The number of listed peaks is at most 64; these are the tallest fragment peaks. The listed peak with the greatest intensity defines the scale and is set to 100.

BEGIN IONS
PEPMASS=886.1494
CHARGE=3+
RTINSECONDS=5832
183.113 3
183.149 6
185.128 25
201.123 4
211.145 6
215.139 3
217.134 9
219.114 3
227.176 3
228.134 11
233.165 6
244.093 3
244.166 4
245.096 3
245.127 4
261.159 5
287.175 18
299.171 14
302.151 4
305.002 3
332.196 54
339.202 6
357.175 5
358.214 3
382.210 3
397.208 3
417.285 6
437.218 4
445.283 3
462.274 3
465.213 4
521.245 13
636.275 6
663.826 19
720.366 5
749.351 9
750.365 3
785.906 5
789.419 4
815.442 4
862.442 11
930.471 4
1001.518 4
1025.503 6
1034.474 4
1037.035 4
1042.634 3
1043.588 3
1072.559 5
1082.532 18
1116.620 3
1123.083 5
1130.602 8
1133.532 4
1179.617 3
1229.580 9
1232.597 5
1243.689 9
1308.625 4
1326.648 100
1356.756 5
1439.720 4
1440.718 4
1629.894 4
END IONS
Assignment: INALTAATEAAC(cam)LILSIDETVKNPK
Confidence: confident
Modifications: carbamidomethylation on C12 | Elemental formula: C115H198N30O39S | Theoretical neutral mass: 2655.4153 Da | Mass error: +4.2 ppm | Share of listed intensity explained: 17% | Cleavages seen: 14 of 24 | Stretches of unproven order: I1-N2, T8-A11, C12-L13, D18-K22, P24-K25
Assigned peaks:
228.13	b2
244.17	y2
299.17	b3
358.21	y3
815.44	y14^2
930.47	y8
1001.52	y18^2
1037.04	y19^2
1043.59	y9
1072.56	y20^2
1123.08	y21^2
1130.60	y10
1179.62	y22^2
1243.69	y11
1356.76	y12
1629.89	y14

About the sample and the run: Enzyme: trypsin. Data were collected with HCD fragmentation on Q Exactive HF-X.